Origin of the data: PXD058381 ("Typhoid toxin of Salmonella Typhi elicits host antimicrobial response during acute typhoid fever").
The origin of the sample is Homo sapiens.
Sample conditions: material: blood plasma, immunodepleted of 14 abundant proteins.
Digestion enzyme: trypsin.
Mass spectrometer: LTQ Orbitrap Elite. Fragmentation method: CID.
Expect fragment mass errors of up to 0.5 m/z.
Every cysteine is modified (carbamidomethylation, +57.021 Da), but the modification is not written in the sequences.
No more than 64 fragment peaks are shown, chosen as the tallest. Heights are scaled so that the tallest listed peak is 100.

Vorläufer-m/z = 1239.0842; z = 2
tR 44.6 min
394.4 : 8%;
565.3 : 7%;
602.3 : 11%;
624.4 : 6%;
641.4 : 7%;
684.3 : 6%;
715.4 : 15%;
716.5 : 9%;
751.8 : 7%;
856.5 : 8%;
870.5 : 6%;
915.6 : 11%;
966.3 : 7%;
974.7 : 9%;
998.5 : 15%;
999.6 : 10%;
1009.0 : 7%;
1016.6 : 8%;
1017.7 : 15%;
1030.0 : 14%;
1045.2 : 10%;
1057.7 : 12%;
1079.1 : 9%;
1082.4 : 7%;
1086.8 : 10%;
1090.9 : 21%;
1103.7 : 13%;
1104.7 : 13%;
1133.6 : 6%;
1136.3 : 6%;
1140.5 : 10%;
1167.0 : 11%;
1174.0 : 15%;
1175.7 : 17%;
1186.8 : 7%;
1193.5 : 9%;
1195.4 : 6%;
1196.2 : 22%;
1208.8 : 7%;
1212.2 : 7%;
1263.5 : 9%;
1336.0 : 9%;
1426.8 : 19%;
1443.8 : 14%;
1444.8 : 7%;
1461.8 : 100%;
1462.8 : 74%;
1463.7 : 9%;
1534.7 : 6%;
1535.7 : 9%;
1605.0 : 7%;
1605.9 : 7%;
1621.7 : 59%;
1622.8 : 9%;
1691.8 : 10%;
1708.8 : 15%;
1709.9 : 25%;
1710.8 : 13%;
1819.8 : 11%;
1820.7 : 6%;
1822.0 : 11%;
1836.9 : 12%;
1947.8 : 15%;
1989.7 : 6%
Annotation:
y(5) 602.3
y(6) 715.4
y(8) 915.6
y(10) 1103.7
y(13) 1461.8
y(14) 1621.7
y(15) 1708.8
y(16) 1836.9
y(19)++ 1090.9
b(6) 641.4
b(8) 856.5
y(15)-NH3 1691.8
y(16)-NH3 1819.8
y(17)-NH3 1947.8
b(6)-NH3 624.4
b(9)-H2O 998.5
a(14) 1534.7
y(6) isotope 716.5
b(9)-H2O isotope 999.6
y(13) isotope 1462.8
y(14) isotope 1622.8
y(16)-NH3 isotope 1820.7
Sequences that fit:
* PTVSQQQSCPTCSTSLLNGHFK, 99%
PTMs: only the fixed ones; Elemental formula: C103H165N31O36S2; Monoisotopic mass: 2476.1475 Da; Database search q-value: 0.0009; Protein: Inter-alpha-trypsin inhibitor heavy chain H1 (ITIH1, P19827); Protein's organism: Homo sapiens; Residues whose order the peaks leave open: P1-V3, S4-Q6, P10-C12, S13-T14, S15-L16, N18-K22